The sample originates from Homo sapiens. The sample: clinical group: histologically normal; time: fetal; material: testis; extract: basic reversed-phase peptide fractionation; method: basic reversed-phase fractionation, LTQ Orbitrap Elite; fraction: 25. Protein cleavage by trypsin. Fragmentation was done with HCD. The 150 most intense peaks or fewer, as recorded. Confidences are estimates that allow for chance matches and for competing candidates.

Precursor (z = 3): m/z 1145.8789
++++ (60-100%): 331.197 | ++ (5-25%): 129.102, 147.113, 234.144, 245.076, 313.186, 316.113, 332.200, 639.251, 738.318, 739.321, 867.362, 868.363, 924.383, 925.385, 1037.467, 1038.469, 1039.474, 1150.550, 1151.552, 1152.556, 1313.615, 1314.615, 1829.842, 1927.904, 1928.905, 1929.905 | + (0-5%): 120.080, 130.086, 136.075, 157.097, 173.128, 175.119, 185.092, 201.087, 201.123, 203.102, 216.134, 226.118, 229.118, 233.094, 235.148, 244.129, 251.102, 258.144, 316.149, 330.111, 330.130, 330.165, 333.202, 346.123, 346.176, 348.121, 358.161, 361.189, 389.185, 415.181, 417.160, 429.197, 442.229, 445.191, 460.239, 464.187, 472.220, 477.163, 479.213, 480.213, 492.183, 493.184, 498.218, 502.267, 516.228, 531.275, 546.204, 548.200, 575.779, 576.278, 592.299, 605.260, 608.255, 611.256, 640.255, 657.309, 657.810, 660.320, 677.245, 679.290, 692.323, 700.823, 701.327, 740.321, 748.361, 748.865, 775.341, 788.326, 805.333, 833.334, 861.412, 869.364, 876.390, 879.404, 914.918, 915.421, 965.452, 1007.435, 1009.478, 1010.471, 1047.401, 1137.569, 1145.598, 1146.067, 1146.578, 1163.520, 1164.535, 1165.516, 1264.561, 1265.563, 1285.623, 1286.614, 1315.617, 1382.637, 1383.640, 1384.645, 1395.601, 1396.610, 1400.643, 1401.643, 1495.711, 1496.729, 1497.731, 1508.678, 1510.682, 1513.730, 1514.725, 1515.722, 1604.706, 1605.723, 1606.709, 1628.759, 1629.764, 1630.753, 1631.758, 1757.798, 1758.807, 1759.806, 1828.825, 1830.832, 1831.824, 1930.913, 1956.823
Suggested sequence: (pyro)-QENHFVEGLLYSLDEAVIMTGVMTDEAEPSK
Probability: 0.99
Competing matches: none in contention
Elemental formula: C150H231N35O53S2; Monoisotopic mass: 3434.5898 Da; Share of listed intensity explained: 88%; Protein: Delta(24)-sterol reductase (DHCR24, Q15392); Position in protein: 262-292; Taxon: Homo sapiens; Measured neutral mass: 3434.615 Da; Residues whose order the peaks leave open: Q1-H4, G21-V22
Fragment assignments:
F immonium 120.080
y1-H2O 129.102
y1-NH3 130.086
Y immonium 136.075
y1 147.113
y3-H2O++ 157.097
internal SL-CO 173.128
internal PS 185.092
internal EA 201.087
internal SL 201.123
y2-H2O 216.134
internal VE 229.118
internal MT 233.094
y2 234.144
y2 isotope 235.148
internal DE 245.076
internal YS 251.102
internal TGV 258.144
y3-H2O 313.186
internal DEA 316.113
internal SLD 316.149
internal MTD-H2O 330.111
internal EAE 330.130
y3 331.197
y3 isotope 332.200
y3 2nd isotope 333.202
internal TDE 346.123
internal IMT 346.176
internal MTD 348.121
internal LDE 358.161
internal MTGV 389.185
internal DEAV 415.181
internal TDEA 417.160
internal LDEA 429.197
y4-H2O 442.229
internal SLDE 445.191
y4 460.239
a4 464.187
internal MTDE 477.163
internal YSLD 479.213
internal YSLD isotope 480.213
b4 492.183
b4 isotope 493.184
y5 531.275
b10++ 575.779
b10++ isotope 576.278
a5 611.256
b5 639.251
b5 isotope 640.255
b11++ 657.309
b11++ isotope 657.810
y6 660.320
b12++ 700.823
b12++ isotope 701.327
b6 738.318
b6 isotope 739.321
b6 2nd isotope 740.321
b13-H2O++ 748.361
b13-H2O++ isotope 748.865
y7 775.341
b7 867.362
b7 isotope 868.363
b7 2nd isotope 869.364
y8 876.390
b15++ 879.404
b16++ 914.918
b16++ isotope 915.421
b8 924.383
b8 isotope 925.385
y9 1007.435
y19-H2O++ 1009.478
b9 1037.467
b9 isotope 1038.469
b9 2nd isotope 1039.474
b10 1150.550
b10 isotope 1151.552
b10 2nd isotope 1152.556
y11 1163.520
y12 1264.561
y12 isotope 1265.563
a11 1285.623
b11 1313.615
b11 isotope 1314.615
b11 2nd isotope 1315.617
b12-H2O 1382.637
b12-H2O isotope 1383.640
b12-H2O 2nd isotope 1384.645
y13 1395.601
y13 isotope 1396.610
b12 1400.643
b12 isotope 1401.643
b13-H2O 1495.711
b13 1513.730
b13 isotope 1514.725
b13 2nd isotope 1515.722
b14 1628.759
b14 isotope 1629.764
b15 1757.798
b15 isotope 1758.807
b15 2nd isotope 1759.806
b16 1828.825
b16 isotope 1829.842
b16 2nd isotope 1830.832
b16 3rd isotope 1831.824
b17 1927.904
b17 isotope 1928.905
b17 2nd isotope 1929.905
b17 3rd isotope 1930.913